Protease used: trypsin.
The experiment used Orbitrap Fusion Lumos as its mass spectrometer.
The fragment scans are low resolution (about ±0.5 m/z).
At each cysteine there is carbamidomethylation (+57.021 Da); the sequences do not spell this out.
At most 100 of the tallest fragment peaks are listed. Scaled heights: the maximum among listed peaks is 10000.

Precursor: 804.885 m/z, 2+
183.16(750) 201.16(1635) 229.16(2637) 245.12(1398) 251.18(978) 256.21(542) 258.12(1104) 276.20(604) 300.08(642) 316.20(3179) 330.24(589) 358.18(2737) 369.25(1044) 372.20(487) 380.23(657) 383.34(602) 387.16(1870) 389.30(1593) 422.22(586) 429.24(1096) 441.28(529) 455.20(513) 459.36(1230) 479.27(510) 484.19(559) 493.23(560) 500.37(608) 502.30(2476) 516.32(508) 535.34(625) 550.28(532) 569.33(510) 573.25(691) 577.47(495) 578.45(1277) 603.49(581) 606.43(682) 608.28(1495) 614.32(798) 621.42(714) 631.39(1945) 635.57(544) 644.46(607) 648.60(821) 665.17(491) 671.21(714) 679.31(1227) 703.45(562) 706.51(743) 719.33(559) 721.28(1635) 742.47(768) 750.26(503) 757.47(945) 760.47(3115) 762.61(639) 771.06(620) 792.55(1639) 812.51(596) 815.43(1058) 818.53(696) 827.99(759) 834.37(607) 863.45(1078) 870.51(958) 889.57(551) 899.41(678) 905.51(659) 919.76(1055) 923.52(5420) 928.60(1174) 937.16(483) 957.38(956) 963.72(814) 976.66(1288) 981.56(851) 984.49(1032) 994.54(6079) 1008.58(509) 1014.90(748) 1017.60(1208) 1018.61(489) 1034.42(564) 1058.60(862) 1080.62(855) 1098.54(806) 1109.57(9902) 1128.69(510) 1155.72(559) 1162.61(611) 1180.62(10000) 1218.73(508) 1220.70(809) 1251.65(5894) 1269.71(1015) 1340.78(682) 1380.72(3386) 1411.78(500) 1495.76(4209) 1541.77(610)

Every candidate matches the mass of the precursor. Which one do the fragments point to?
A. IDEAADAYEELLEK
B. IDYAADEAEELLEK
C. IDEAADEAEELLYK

The answer is A.

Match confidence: 99%
Interpreted peaks: 201.16 = a2, 229.16 = b2, 258.12 = y2-H2O, 276.20 = y2, 330.24 = a3, 358.18 = b3, 372.20 = y3-NH3, 389.30 = y3, 429.24 = b4, 500.37 = b5, 502.30 = y4, 614.32 = y5-NH3, 631.39 = y5, 742.47 = y6-H2O, 760.47 = y6, 905.51 = y7-H2O, 923.52 = y7, 994.54 = y8, 1109.57 = y9, 1162.61 = y10-H2O, 1180.62 = y10, 1220.70 = b11, 1251.65 = y11, 1380.72 = y12, 1495.76 = y13